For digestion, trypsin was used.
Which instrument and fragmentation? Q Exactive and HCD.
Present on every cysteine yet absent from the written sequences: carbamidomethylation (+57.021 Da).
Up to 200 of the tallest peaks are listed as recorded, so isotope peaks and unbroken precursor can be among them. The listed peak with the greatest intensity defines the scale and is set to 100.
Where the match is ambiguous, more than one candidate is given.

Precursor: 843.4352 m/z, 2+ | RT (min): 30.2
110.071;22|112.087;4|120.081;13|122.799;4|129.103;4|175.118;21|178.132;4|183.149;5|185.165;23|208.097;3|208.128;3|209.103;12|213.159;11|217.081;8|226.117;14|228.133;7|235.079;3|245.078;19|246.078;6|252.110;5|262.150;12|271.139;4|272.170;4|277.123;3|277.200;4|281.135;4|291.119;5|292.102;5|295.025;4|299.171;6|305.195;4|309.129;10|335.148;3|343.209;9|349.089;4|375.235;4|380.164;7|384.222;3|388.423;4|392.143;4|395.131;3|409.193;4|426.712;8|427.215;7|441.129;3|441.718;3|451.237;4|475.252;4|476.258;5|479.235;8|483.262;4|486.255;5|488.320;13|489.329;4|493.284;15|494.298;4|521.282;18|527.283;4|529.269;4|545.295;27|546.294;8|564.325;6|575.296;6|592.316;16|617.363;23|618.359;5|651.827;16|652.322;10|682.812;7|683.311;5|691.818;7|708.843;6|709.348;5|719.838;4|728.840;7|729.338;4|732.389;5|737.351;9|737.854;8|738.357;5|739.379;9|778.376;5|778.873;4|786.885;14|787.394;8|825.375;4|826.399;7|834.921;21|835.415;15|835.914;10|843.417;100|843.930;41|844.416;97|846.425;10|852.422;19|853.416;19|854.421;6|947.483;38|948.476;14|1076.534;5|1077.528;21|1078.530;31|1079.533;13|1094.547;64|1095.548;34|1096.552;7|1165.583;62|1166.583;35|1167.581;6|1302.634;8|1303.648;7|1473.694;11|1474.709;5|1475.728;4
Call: IVGNHAFTNDELISR (high, 99%)
Modifications: none
Molecular formula: C73H116N22O24
Precursor error: +1.5 ppm
Share of listed intensity explained: 54%
Backbone bonds with an ion: 14 of 14
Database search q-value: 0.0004
Observed mass: 1684.856 Da
Cleavage: one end was not made by the enzyme
Fragment matches:
m/z 110.071: H immonium
m/z 112.087: R-NH3 immonium
m/z 120.081: F immonium
m/z 175.118: y1
m/z 185.165: a2
m/z 209.103: int. HA
m/z 213.159: b2
m/z 217.081: int. DE-CO
m/z 245.078: int. DE
m/z 246.078: int. DE isotope
m/z 252.110: int. NH
m/z 262.150: y2
m/z 271.139: int. VGN
m/z 309.129: int. GNH
m/z 375.235: y3
m/z 380.164: int. GNHA
m/z 384.222: b4
m/z 488.320: y4
m/z 493.284: a5
m/z 521.282: b5
m/z 564.325: a6
m/z 575.296: b6-NH3
m/z 592.316: b6
m/z 617.363: y5
m/z 651.827: y11++
m/z 708.843: y12++
m/z 709.348: y12++ isotope
m/z 728.840: y13-NH3++
m/z 729.338: y13-NH3++ isotope
m/z 732.389: y6
m/z 737.351: y13++
m/z 737.854: y13++ isotope
m/z 738.357: y13++ 2nd isotope
m/z 739.379: b7
m/z 778.376: y14-NH3++
m/z 778.873: y14-NH3++ isotope
m/z 786.885: y14++
m/z 834.921: parent-NH3++
m/z 835.415: parent-NH3++ isotope
m/z 835.914: parent-NH3++ 2nd isotope
m/z 846.425: y7
m/z 947.483: y8
m/z 1076.534: y9-H2O
m/z 1077.528: y9-NH3
m/z 1094.547: y9
m/z 1095.548: y9 isotope
m/z 1096.552: y9 2nd isotope
m/z 1165.583: y10
m/z 1166.583: y10 isotope
m/z 1167.581: y10 2nd isotope
m/z 1302.634: y11
m/z 1303.648: y11 isotope
m/z 1473.694: y13
m/z 1474.709: y13 isotope